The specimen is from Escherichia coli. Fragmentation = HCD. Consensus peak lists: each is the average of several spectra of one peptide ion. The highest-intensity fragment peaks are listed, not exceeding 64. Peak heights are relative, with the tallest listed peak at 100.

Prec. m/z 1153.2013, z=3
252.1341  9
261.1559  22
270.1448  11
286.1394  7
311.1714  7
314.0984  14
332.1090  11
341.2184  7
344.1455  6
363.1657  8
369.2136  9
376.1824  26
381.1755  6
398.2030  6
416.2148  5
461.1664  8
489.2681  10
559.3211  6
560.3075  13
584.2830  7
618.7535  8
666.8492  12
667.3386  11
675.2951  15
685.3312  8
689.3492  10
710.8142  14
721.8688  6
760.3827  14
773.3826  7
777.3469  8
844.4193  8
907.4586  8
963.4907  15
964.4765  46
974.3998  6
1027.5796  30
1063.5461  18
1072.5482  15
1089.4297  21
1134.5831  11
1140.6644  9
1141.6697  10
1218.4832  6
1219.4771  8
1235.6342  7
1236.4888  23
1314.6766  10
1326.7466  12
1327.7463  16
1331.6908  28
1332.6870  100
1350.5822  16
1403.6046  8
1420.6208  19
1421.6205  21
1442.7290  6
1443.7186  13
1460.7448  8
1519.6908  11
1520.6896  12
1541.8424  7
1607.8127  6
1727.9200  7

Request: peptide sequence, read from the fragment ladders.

Neutral mass 3456.582 Da (precursor m/z 1153.2013, 3+).

Take water plus a proton (19.018) as the start and read the y series from the C-terminus:
y2 261.1559: +242.1381 = a gap consistent with E + L/I, or K + N
y3 376.1824: +115.0265 = tentatively D
y4 489.2681: +113.0857 = L/I
y5 560.3075: +71.0394 = A
y6 689.3492: +129.0417 = E
y7 760.3827: +71.0335 = A
y8 907.4586: +147.0759 = F
y9 964.4765: +57.0179 = G
y10 1063.5461: +99.0696 = V
y11 1134.5831: +71.0370 = A
y12 1235.6342: +101.0511 = T
y13 1332.6870: +97.0528 = P
y14 1460.7448: +128.0578 = Q
y15 1607.8127: +147.0679 = F
Difference between MH+ and the last y ion: 1849.78 = a gap of unknown composition

With a proton (1.007) as the starting point, the b ladder from the N-terminus reads:
b ion 311.1714: +310.1641 = a gap of unknown composition
b ion 398.2030: +87.0316 = S
b ion 584.2830: +186.0800 = W
b ion 685.3312: +101.0482 = T
b ion 974.3998: +289.0686 = a gap consistent with C + W
b ion 1089.4297: +115.0299 = D
b ion 1236.4888: +147.0591 = F
b ion 1420.6208: +184.1320 = a gap consistent with A + L/I
b ion 1519.6908: +99.0700 = V

Joining the ladders at b 1519.6908 and y 1607.8127: 331.09 = a gap of unknown composition

Result: [gap 310.1641]SWT[gap 289.0686]DF[gap 184.1320]V[gap 331.09]FQPTAVGFAEAL[gap 115.0265][gap 242.1381], incomplete where a mass is shown. Each L may be isoleucine.

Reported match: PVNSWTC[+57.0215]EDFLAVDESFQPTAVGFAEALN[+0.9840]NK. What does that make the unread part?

310.1641 = PVN (calculated 310.164)
289.0686 = C[+57.0215]E (calculated 289.073)
184.1320 = LA (calculated 184.121)
331.09 = DES (calculated 331.102)
115.0265 = N[+0.9840] (calculated 115.027)
242.1381 = NK (calculated 242.138)
Whole peptide: calculated 3456.582 Da, measured 3456.582.

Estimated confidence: highly likely
Not ruled out: PVNSWTC[+57.0215]EDFLAVDESFQPTAVGFAEALNN[+0.9840]K (less likely)
Annotation for the first candidate: 1332.6870 = y13, 964.4765 = y9, 376.1824 = y3, 1236.4888 = b10, 261.1559 = y2, 1421.6205 = b12 13C, 1089.4297 = b9, 1420.6208 = b12, 1063.5461 = y10, 314.0984 = internal DES-H2O, 760.3827 = y7, 1443.7186 = y14-NH3, 560.3075 = y5, 1520.6896 = b13 13C, 666.8492 = y13++, 1134.5831 = y11, 1519.6908 = b13, 332.1090 = internal DES, 270.1448 = internal PTA, 489.2681 = y4, 689.3492 = y6, 1314.6766 = y13-H2O, 252.1341 = internal PTA-H2O, 369.2136 = internal PTAV, 363.1657 = internal SFQ, 1219.4771 = b10-NH3, 1403.6046 = b12-NH3, 685.3312 = b6, 1460.7448 = y14, 907.4586 = y8, 311.1714 = b3, 584.2830 = b5, 286.1394 = internal AVD, 1235.6342 = y12, 974.3998 = b8, 1442.7290 = y14-H2O, 398.2030 = b4, 344.1455 = internal VDE, 1607.8127 = y15, 381.1755 = b4-NH3, 721.8688 = y14-H2O++, 1218.4832 = b10-H2O